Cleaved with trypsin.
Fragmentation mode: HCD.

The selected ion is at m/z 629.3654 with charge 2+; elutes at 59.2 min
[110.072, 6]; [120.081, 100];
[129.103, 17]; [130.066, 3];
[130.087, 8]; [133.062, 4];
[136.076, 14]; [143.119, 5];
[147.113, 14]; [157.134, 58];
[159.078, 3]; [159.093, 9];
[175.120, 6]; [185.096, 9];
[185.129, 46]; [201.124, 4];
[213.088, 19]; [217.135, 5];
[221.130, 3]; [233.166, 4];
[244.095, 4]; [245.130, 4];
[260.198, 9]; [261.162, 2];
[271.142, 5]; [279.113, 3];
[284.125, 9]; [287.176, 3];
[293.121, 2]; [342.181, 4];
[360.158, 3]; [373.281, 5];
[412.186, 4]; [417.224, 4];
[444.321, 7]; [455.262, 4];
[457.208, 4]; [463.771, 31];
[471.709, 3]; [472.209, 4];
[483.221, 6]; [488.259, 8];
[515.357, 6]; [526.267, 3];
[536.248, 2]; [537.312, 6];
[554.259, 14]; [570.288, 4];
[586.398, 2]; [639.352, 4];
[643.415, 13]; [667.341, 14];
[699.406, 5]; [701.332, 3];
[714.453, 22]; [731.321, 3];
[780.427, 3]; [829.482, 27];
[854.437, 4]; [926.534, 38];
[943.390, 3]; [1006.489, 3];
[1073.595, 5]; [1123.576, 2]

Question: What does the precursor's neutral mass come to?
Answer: 1256.716 Da = 2 × (m/z − 1.00728).

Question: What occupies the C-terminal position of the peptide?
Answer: Lysine [K].

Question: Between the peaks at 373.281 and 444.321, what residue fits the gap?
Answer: A gap of 71.040 fits alanine (A), residue mass 71.037.

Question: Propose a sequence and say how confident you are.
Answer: AIFPDAGAAALLK
Chance of being right: 99%

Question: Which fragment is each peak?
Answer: 120.081 imm F, 157.134 a2, 185.129 b2, 926.534 y10, 463.771 y10++, 829.482 y9, 714.453 y8, 213.088 internal PD, 129.103 y1-H2O, 147.113 y1, 643.415 y7, 260.198 y2, 284.125 internal PDA, 130.087 y1-NH3, 444.321 y4, 515.357 y5, 483.221 internal PDAGAA, 373.281 y3, 217.135 internal FP-CO, 271.142 internal AGAA, 1073.595 y11, 455.262 y10-NH3++, 245.130 internal FP, 233.166 internal IF-CO, 244.095 internal DAG, 412.186 internal PDAGA, 526.267 b5-H2O, 360.158 internal FPD, 586.398 y6, 261.162 internal IF

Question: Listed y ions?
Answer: y1, y2, y3, y4, y5, y6, y7, y8, y9, y10 and y11.

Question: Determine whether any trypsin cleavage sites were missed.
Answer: No missed cleavages.

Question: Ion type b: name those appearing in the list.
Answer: b2.

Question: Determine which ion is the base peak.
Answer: It is imm F at m/z 120.081: the immonium ion of phenylalanine.